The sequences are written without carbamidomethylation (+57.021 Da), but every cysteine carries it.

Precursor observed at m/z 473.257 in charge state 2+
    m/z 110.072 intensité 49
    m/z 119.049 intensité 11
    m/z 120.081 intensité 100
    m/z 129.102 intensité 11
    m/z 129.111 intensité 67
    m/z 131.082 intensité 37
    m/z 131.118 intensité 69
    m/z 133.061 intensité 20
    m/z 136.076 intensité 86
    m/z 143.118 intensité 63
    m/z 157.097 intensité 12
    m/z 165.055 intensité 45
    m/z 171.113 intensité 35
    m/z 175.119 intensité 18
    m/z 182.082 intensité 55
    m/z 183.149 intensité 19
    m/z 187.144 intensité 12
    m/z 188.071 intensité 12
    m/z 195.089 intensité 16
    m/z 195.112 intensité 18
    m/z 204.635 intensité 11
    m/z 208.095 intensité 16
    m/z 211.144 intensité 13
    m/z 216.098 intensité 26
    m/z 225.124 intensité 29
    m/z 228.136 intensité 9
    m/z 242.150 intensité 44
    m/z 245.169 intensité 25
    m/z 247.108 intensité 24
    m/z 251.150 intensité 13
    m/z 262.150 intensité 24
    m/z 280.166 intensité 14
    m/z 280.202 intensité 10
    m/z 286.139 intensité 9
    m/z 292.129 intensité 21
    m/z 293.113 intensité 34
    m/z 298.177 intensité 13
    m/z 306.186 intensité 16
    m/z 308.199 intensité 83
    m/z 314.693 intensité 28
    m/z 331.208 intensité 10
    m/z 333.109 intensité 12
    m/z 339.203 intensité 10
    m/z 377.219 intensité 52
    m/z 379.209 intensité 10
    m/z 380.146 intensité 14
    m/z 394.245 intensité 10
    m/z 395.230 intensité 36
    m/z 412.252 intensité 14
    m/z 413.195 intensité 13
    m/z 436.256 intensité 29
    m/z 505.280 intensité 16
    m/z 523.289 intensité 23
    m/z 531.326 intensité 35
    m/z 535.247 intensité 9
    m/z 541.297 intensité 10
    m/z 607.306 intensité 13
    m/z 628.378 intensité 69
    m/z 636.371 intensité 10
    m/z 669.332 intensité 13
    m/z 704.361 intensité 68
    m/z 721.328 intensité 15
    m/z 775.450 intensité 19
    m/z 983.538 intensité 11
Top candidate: LQPPLSQY
Match probability: 0.98
Modifications: none | Molecular formula: C44H68N10O13 | Monoisotopic mass: 944.4967 Da | Share of listed intensity explained: 35% | Backbone bonds with an ion: 5 of 7 | Protein: Tenascin-R (TNR, Q92752) | Position in protein: 552-559 | Species: Homo sapiens | Measured neutral mass: 944.499 Da | Stretches of unproven order: L1-Q2, L5-S6
What each peak is:
Y immonium	136.076
internal PPL	308.199
y6	704.361
y1	182.082
b2	242.150
internal PPLS	395.230
b5-18	531.326
y2-17	293.113
b2-17	225.124
b4	436.256
internal PPLSQ	523.289
y2-18	292.129
y3-17	380.146
internal PLS-18	280.166
y5	607.306
internal PLS	298.177
b3	339.203
b6	636.371

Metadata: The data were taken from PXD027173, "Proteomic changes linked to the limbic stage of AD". Species: Homo sapiens. Conditions of this sample: material: brain tissue, entorhinal cortex; clinical group: Alzheimer's disease (Braak stage III-IV); extract: NAS-d3 chemical acetylation, unenriched peptides (global proteome and acetylome). Proteins were digested with trypsin. Precursors were fragmented using HCD; instrument: Q Exactive HF.